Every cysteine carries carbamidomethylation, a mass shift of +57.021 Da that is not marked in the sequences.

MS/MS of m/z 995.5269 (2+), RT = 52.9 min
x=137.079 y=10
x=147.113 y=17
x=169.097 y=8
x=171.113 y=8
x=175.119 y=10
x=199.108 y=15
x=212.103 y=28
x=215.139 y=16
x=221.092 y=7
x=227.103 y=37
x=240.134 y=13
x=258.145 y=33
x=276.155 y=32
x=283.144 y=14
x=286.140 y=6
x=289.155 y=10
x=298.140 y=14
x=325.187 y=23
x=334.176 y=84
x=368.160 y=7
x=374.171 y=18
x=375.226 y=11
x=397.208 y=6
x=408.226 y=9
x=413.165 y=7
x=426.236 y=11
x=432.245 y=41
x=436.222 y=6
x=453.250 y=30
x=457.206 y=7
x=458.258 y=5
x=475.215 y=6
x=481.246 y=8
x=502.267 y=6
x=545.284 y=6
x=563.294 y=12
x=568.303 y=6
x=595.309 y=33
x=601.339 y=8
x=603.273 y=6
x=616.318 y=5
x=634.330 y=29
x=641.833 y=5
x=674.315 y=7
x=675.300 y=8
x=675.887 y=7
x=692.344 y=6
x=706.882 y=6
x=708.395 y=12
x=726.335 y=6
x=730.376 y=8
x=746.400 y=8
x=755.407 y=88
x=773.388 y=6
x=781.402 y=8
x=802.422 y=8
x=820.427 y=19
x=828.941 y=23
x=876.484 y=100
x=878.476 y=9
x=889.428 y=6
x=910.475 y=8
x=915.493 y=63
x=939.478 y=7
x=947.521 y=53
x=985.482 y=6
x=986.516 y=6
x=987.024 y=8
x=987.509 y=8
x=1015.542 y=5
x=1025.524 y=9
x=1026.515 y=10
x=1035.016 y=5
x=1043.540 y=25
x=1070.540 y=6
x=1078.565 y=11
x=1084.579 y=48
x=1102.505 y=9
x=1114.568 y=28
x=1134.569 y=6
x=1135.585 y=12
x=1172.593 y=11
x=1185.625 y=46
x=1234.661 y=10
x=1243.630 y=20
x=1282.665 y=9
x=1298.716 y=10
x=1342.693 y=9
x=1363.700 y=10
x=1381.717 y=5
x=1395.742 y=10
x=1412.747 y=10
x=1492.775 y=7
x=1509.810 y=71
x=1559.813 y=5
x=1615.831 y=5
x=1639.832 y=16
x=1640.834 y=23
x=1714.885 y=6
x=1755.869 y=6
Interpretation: LGYFPNLTHAPALYGVEK 0.99
PTMs: none
Elemental formula: C95H140N22O25
Calculated monoisotopic mass: 1989.0360 Da
Precursor mass error: +1.6 ppm
Share of listed intensity explained: 68%
Bond coverage: 15 of 17
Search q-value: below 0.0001
Source protein: Conserved membrane protein (FRAAL5770, Q0RDR4)
Position in protein: 7-24
Species: Frankia alni
Observed mass: 1989.039 Da
Residues the ladder does not order: L1-G2, P11-A12
Ion assignments:
mz,ion
147.113,y1
276.155,y2
375.226,y3
432.245,y4
595.309,y5
708.395,y6
876.484,y8
947.521,y9
1084.579,y10
1185.625,y11
1298.716,y12
1412.747,y13
706.882,y13++
1509.810,y14
755.407,y14++
828.941,y15++
910.475,y16++
171.113,b2
334.176,b3
481.246,b4
692.344,b6
1043.540,b9
1114.568,b10
1282.665,b12
641.833,b12++
1395.742,b13
1615.831,b15
1714.885,b16
258.145,y2-H2O
1492.775,y14-NH3
746.400,y14-H2O++
820.427,y15-NH3++
1025.524,b9-H2O
1026.515,b9-NH3
453.250,a4
1015.542,a9
986.516,precursor-H2O++
169.097,int AP
212.103,int PN
215.139,int LT
221.092,int GY
240.134,int APA
286.140,int GVE
325.187,int PNL
368.160,int GYF
426.236,int PNLT
502.267,int PALYG
563.294,int PNLTH
601.339,int PALYGV
634.330,int PNLTHA
987.024,precursor-H2O++ isotope

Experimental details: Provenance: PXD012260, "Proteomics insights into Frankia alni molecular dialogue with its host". The sample is from Frankia alni ACN14a. Sample conditions: strain: ACN14a. The protease here was trypsin. Which instrument? Q Exactive.